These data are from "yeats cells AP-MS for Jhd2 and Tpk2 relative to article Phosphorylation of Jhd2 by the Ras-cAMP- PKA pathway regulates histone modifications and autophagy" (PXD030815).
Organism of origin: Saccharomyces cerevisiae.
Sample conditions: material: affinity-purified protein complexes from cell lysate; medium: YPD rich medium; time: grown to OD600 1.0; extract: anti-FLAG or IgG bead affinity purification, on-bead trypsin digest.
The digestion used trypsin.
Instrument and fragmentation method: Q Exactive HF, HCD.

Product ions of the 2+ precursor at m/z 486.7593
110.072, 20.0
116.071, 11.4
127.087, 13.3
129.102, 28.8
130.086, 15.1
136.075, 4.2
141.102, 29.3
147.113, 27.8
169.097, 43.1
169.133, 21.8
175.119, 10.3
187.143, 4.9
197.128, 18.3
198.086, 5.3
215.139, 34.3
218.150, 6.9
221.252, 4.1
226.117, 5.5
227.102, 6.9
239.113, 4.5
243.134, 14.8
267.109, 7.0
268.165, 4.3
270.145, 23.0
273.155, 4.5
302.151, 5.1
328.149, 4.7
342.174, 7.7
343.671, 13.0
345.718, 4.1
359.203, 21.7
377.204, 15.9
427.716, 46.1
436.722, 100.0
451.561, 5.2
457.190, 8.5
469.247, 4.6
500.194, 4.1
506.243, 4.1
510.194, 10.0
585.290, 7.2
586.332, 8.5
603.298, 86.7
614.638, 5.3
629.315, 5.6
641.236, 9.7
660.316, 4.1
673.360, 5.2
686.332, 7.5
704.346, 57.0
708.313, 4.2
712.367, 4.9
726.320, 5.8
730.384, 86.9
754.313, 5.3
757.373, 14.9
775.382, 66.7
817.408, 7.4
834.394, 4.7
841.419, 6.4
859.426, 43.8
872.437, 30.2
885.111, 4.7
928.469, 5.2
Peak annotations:
m/z 175.119: y(1) +R
m/z 359.203: y(3) +PS
m/z 586.332: y(5) +VQ
m/z 673.360: y(6) +S
m/z 730.384: y(7) +G
m/z 859.426: y(8) +E
m/z 243.134: b(2) +IE
m/z 342.174: y(3)-NH3
m/z 469.247: y(4)-H2O
m/z 712.367: y(7)-H2O
m/z 841.419: y(8)-H2O
m/z 215.139: a(2)
Proposed sequence: IEGSVQPSR (0.99)
Bond coverage: 6 of 8
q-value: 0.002
Source protein: Sphingolipid long chain base-responsive protein PIL1 (PIL1, P53252)
Protein positions: 135-143
Organism: Saccharomyces cerevisiae
Termini: one end was not made by the enzyme